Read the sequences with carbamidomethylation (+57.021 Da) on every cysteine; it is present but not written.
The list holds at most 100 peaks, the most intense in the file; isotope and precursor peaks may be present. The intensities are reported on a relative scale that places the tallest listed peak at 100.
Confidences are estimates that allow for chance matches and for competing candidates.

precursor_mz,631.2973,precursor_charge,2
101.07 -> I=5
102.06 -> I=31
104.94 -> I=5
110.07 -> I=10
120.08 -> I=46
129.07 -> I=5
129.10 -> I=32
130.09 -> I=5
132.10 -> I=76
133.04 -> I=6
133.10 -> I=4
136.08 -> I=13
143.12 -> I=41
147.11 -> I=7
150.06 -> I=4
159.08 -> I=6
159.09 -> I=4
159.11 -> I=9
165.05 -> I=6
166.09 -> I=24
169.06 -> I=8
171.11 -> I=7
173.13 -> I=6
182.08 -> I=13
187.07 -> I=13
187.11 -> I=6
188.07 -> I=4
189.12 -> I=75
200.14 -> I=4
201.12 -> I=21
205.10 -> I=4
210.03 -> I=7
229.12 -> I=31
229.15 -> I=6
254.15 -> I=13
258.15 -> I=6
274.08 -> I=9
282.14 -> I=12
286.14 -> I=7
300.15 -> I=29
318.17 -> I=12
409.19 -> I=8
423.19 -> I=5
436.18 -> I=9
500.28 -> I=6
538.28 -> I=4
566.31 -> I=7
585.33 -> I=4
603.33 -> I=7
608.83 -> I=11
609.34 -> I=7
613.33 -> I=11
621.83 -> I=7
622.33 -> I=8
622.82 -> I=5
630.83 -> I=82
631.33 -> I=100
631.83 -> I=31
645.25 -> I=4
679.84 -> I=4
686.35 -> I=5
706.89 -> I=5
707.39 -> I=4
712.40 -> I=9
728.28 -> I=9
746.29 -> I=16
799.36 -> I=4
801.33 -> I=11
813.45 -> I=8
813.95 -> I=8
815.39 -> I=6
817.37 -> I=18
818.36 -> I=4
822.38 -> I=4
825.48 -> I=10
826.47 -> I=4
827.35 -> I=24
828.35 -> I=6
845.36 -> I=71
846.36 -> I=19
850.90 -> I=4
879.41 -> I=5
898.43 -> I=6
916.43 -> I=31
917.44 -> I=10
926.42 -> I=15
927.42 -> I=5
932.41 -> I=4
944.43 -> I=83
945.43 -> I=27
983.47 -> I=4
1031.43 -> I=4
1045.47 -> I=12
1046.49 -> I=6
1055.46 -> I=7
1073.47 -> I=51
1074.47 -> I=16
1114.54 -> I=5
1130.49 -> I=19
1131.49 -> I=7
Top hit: EEDRDTVVEGL 99%
Calculated monoisotopic mass: 1260.5834 Da
Error: -2.6 ppm
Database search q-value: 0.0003
Taxon: Homo sapiens
Residues the ladder does not order: E1-D5
Identified fragments: 102.06 (a1), 132.10 (y1), 133.10 (y1 isotope), 159.08 (int EG-CO), 169.06 (int EG-H2O), 171.11 (y2-H2O), 173.13 (int TV-CO), 187.07 (int EG), 189.12 (y2), 201.12 (int TV), 229.12 (int VE), 286.14 (int VEG), 300.15 (y3-H2O), 318.17 (y3), 423.19 (b7²⁺), 645.25 (b5), 728.28 (b6-H2O), 746.29 (b6), 817.37 (a7), 818.36 (a7 isotope), 827.35 (b7-H2O), 828.35 (b7-H2O isotope), 845.36 (b7), 846.36 (b7 isotope), 916.43 (a8), 917.44 (a8 isotope), 926.42 (b8-H2O), 927.42 (b8-H2O isotope), 944.43 (b8), 945.43 (b8 isotope), 1045.47 (a9), 1055.46 (b9-H2O), 1073.47 (b9), 1074.47 (b9 isotope), 1114.54 (y10-H2O), 1130.49 (b10), 1131.49 (b10 isotope)

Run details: The sample analysed here came from Homo sapiens. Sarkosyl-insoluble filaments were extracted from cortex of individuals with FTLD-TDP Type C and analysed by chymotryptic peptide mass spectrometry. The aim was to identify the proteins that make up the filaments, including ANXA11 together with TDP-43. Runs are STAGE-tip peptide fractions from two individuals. Experimental condition: material: prefrontal cortex, sarkosyl-insoluble filament extract; clinical group: FTLD-TDP type C; extract: sarkosyl-insoluble, chymotrypsin digest; fraction: 1. Digest: chymotrypsin. Mass spectrometer Q Exactive Plus, fragmentation HCD.